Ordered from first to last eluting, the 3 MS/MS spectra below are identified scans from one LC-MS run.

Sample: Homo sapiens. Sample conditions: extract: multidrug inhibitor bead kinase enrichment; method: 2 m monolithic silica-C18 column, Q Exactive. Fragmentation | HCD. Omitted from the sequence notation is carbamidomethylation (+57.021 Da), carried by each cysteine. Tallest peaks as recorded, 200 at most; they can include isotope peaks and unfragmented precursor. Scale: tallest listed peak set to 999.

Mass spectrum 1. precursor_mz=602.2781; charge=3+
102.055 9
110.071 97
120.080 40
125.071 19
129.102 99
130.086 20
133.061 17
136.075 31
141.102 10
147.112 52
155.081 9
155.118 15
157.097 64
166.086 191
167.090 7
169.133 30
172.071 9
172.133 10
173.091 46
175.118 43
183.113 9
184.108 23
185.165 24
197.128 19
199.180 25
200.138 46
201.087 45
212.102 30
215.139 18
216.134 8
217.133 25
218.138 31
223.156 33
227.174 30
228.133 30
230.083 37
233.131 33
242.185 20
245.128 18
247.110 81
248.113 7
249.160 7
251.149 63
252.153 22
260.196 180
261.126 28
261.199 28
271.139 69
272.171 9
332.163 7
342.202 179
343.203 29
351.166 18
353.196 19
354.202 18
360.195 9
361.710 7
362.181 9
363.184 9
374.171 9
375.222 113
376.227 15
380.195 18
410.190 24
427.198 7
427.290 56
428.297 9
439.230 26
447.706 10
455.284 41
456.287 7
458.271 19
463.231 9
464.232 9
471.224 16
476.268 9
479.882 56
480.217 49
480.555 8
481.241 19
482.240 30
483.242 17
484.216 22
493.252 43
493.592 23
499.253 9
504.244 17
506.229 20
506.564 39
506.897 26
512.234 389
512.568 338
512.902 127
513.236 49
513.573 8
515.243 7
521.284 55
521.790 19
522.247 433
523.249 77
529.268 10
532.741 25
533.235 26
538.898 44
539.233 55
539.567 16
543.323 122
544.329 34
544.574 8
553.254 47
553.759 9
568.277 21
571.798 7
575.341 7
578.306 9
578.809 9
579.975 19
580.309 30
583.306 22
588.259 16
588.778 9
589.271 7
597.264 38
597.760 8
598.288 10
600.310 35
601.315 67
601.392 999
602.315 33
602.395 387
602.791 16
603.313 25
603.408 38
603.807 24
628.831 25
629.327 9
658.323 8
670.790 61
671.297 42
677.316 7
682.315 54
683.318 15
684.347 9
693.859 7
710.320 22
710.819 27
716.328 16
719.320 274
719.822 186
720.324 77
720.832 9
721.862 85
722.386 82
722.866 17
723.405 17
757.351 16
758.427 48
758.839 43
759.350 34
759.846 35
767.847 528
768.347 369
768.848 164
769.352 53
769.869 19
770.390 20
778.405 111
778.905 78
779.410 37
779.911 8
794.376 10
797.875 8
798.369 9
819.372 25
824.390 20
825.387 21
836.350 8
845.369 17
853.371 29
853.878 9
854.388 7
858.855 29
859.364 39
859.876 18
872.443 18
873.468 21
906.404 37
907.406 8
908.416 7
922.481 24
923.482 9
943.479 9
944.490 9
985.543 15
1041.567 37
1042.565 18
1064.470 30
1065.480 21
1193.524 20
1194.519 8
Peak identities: 175.118 [y1+ +R] | 439.230 [y3+ +TY] | 568.277 [y4+ +E] | 682.315 [y5+ +N] | 819.372 [y6+ +H] | 410.190 [y6++] | 906.404 [y7+ +S] | 1064.470 [y9+ +SA] | 532.741 [y9++] | 1193.524 [y10+ +E] | 597.264 [y10++] | 670.790 [y11++ +F] | 719.320 [y12++ +P] | 767.847 [y13++ +P] | 512.234 [y13+++] | 853.371 [y15++ +GN] | 157.097 [b2+ +VG] | 271.139 [b3+ +N] | 588.259 [y10-H2O++] | 710.320 [y12-H2O++] | 758.839 [y13-H2O++] | 351.166 [b4-NH3+] | 553.254 [b11-H2O++] | 129.102 [a2+] | 374.171 [internal-PFE] | 471.224 [internal-PPFE] | 102.055 [imm E] | 110.071 [imm H] | 120.080 [imm F] | 136.075 [imm Y] | 512.568 [y13+++ isotope] | 512.902 [y13+++ 2nd isotope] | 513.236 [y13+++ 3rd isotope] | 553.759 [b11-H2O++ isotope] | 671.297 [y11++ isotope] | 683.318 [y5+ isotope] | 710.819 [y12-H2O++ isotope] | 719.822 [y12++ isotope] | 720.324 [y12++ 2nd isotope] | 720.832 [y12++ 3rd isotope] | 768.347 [y13++ isotope] | 768.848 [y13++ 2nd isotope] | 769.352 [y13++ 3rd isotope] | 853.878 [y15++ isotope] | 907.406 [y7+ isotope] | 908.416 [y7+ 2nd isotope] | 1065.480 [y9+ isotope] | 1194.519 [y10+ isotope]
Shortlist: {"VGNPPFESASHNETYR": "99%"}
Matched intensity: 38%
Protein: Aurora kinase B (AURKB, Q96GD4)

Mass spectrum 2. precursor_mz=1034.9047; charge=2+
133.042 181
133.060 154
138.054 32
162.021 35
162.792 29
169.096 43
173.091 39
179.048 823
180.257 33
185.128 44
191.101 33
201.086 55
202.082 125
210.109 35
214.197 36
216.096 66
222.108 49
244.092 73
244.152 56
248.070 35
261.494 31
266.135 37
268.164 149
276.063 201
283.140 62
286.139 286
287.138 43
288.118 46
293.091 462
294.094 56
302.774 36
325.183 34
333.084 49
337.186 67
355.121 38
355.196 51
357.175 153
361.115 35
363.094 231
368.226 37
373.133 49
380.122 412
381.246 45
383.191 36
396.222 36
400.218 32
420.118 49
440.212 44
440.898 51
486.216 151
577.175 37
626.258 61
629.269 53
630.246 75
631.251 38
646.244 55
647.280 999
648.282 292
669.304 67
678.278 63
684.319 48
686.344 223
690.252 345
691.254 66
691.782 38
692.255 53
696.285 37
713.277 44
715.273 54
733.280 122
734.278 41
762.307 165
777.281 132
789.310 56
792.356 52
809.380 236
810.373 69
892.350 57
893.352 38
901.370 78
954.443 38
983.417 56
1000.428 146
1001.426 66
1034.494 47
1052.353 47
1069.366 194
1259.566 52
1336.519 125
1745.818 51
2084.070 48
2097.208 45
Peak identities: 179.048 [y1+ +C] | 293.091 [y2+ +N] | 380.122 [y3+ +S] | 647.280 [y6+ +PGL] | 762.307 [y7+ +D] | 1069.366 [y9+ +CM(ox)] | 1336.519 [y12+ +PAV] | 286.139 [b3+ +GDI] | 357.175 [b4+ +A] | 486.216 [b5+ +E] | 646.244 [b6+ +C] | 733.280 [b7+ +S] | 901.370 [b9+ +PA] | 1000.428 [b10+ +V] | 276.063 [y2-NH3+] | 363.094 [y3-NH3+] | 629.269 [y6-H2O+] | 630.246 [y6-NH3+] | 1052.353 [y9-NH3+] | 715.273 [b7-H2O+] | 169.096 [internal-PA] | 173.091 [internal-AE-CO] | 185.128 [internal-IA] | 201.086 [internal-AE] | 202.082 [internal-SN] | 248.070 [internal-CS] | 268.164 [internal-PAV] | 355.196 [internal-SPAV] | 361.115 [internal-AEC] | 383.191 [internal-DPGL] | 690.252 [internal-PAVCM(ox)D] | 133.042 [imm C(cam)] | 294.094 [y2+ isotope] | 631.251 [y6-NH3+ isotope] | 648.282 [y6+ isotope] | 691.254 [internal-PAVCM(ox)D isotope] | 692.255 [internal-PAVCM(ox)D 2nd isotope] | 734.278 [b7+ isotope] | 1001.426 [b10+ isotope]
Shortlist: {"GDIAECSPAVCM(ox)DPGLSNC": "99%"}
Matched intensity: 69%
Protein: ADP-sugar pyrophosphatase (NUDT5, Q9UKK9)

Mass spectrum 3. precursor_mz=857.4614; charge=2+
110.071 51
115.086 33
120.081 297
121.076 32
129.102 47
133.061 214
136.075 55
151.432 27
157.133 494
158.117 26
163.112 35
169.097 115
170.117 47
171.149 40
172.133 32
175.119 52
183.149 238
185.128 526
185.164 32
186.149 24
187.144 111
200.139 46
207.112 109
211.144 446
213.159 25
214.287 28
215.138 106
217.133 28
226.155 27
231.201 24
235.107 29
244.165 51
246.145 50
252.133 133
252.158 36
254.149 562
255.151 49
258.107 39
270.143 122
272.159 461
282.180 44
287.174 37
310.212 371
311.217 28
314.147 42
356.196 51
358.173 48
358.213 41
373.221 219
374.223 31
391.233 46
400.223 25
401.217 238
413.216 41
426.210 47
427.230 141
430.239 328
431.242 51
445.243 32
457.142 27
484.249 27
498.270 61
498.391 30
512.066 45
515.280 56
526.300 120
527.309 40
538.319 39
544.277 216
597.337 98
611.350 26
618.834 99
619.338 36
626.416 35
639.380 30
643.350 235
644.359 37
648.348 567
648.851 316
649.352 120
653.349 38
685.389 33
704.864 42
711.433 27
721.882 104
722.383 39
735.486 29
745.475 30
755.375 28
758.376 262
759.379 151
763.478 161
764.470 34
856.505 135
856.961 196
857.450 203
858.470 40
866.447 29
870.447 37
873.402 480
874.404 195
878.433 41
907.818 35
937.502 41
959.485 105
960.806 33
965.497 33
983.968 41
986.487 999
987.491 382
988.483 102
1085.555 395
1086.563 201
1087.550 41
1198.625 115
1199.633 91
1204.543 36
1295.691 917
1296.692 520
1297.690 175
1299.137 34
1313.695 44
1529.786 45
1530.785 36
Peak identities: 175.119 [y1+ +R] | 430.239 [y4+ +PSA] | 544.277 [y5+ +N] | 643.350 [y6+ +V] | 758.376 [y7+ +D] | 873.402 [y8+ +D] | 986.487 [y9+ +L] | 1085.555 [y10+ +V] | 1295.691 [y12+ +PL] | 648.348 [y12++] | 721.882 [y13++ +F] | 1529.786 [y14+ +S] | 185.128 [b2+ +AI] | 272.159 [b3+ +S] | 413.216 [y4-NH3+] | 254.149 [b3-H2O+] | 401.217 [b4-H2O+] | 498.270 [b5-H2O+] | 611.350 [b6-H2O+] | 157.133 [a2+] | 244.165 [a3+] | 183.149 [internal-PL-CO] | 185.164 [internal-LV-CO] | 207.112 [internal-SF-CO] | 211.144 [internal-PL] | 213.159 [internal-LV] | 235.107 [internal-SF] | 310.212 [internal-PLV] | 358.213 [internal-FPL] | 445.243 [internal-ISFP] | 538.319 [internal-PLVLD] | 653.349 [internal-PLVLDD] | 120.081 [imm F] | 255.151 [b3-H2O+ isotope] | 311.217 [internal-PLV isotope] | 431.242 [y4+ isotope] | 644.359 [y6+ isotope] | 648.851 [y12++ isotope] | 649.352 [y12++ 2nd isotope] | 722.383 [y13++ isotope] | 759.379 [y7+ isotope] | 874.404 [y8+ isotope] | 987.491 [y9+ isotope] | 1086.563 [y10+ isotope] | 1296.692 [y12+ isotope] | 1297.690 [y12+ 2nd isotope] | 1530.785 [y14+ isotope]
Shortlist: {"AISFPLVLDDVNPSAR": "99%"}
Matched intensity: 70%
Protein: Discoidin domain-containing receptor 2 (DDR2, Q16832)